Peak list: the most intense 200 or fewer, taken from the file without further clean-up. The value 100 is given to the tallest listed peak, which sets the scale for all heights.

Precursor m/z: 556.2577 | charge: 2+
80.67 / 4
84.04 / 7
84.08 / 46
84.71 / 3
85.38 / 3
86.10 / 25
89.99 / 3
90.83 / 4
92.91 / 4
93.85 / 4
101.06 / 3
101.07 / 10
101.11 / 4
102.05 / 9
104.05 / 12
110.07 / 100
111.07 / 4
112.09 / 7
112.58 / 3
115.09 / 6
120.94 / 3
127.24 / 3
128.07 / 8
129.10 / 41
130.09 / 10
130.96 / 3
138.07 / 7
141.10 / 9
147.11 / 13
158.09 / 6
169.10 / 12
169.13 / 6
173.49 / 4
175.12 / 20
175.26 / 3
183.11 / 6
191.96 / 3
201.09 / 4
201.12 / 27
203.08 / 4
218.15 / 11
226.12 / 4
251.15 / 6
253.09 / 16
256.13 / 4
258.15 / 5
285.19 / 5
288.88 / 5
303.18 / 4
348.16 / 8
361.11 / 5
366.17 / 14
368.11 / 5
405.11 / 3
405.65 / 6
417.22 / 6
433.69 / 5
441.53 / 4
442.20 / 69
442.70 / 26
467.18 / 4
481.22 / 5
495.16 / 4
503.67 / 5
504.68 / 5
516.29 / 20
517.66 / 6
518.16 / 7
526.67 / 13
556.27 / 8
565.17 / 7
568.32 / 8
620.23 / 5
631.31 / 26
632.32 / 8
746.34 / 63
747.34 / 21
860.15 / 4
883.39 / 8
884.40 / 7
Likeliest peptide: DLHDDVNQR
Conf.: 99%
Modifications: none
Chemical formula: C44H70N16O18
Theoretical neutral mass: 1110.5054 Da
Share of listed intensity explained: 58%
Backbone bonds with an ion: 7 of 8
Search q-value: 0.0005
Protein match: Oxygen sensor histidine kinase NreB (NITMOv2_4018, A0A0K2GII0)
Taxon: Nitrospira moscoviensis
Observed mass: 1110.501 Da
Order not shown by the fragments: D1-L2
Identified fragments:
84.04 → imm(Q-17)
86.10 → imm(L/I)
101.07 → imm(Q)
110.07 → imm(H)
111.07 → imm(H) M+1
112.09 → imm(R-17)
158.09 → y1-17
175.12 → y1
201.12 → a2
251.15 → int. LH
253.09 → int. HD
303.18 → y2
348.16 → b3-18
366.17 → b3
417.22 → y3
433.69 → y7-17^2
442.20 → y7^2
442.70 → y7^2 M+1
467.18 → int. HDDV
516.29 → y4
631.31 → y5
632.32 → y5 M+1
746.34 → y6
747.34 → y6 M+1
883.39 → y7
884.40 → y7 M+1

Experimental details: The sample analysed here came from Nitrospira moscoviensis. Experimental condition: run type: fraction series; strain: M-1; genome: NZ_CP011801.1; material: cells; medium: NOB mineral salts medium with nitrite; setting: membrane bioreactor, steady state; extract: soluble protein fraction, high pH reversed-phase fractionated; fraction: high pH fraction 1. Proteolytic enzyme: trypsin. Acquired on Q Exactive.